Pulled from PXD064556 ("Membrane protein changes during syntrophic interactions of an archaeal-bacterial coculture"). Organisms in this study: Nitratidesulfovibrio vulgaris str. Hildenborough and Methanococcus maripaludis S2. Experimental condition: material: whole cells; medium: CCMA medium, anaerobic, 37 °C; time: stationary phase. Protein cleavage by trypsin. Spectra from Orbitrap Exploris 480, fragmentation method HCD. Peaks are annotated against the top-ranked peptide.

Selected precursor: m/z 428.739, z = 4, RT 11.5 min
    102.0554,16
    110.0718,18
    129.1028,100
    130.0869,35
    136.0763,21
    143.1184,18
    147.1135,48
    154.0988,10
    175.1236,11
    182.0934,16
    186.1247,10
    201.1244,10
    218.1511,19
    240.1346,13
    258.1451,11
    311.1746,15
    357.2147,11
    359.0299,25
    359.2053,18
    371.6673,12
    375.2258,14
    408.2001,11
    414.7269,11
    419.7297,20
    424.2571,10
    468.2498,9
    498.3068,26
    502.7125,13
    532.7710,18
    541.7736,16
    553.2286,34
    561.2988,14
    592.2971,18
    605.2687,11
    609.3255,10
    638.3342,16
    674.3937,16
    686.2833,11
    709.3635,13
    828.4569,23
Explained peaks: 147.1135 is y1 +K; 375.2258 is y3 +VE; 828.4569 is y7; 414.7269 is y7++; 129.1028 is y1-H2O; 130.0869 is y1-NH3; 258.1451 is y2-H2O; 357.2147 is y3-H2O; 240.1346 is b2-NH3; 311.1746 is b3-NH3; 424.2571 is b4-NH3; 102.0554 is Imm-E
Potential peptides: {"QKALEEGKPENIVEK": "low"}
Observed mass: 1710.927 Da